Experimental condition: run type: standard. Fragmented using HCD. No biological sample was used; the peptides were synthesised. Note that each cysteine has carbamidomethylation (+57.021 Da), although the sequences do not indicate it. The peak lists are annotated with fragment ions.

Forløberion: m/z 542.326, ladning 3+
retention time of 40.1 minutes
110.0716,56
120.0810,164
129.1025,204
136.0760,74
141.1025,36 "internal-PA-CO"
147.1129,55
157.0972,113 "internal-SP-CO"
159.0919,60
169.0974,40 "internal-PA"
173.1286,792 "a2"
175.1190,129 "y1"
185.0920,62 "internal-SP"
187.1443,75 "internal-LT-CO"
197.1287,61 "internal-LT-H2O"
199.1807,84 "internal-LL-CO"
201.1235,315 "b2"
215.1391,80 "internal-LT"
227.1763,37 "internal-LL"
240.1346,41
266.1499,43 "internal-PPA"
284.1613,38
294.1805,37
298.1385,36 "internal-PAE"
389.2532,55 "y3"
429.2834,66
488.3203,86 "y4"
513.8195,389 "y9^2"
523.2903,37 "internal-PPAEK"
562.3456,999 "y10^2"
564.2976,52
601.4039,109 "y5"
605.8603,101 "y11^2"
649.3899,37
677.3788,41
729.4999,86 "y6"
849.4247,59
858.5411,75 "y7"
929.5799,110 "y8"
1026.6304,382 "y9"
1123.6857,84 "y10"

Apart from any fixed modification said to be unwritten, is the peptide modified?
None.

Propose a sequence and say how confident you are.
SLLTSPPAEKLVLTR (confidence 99%)

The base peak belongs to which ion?
The m/z 562.3456 peak is y10^2, meaning the last 10 residues (PPAEKLVLTR), charge 2+.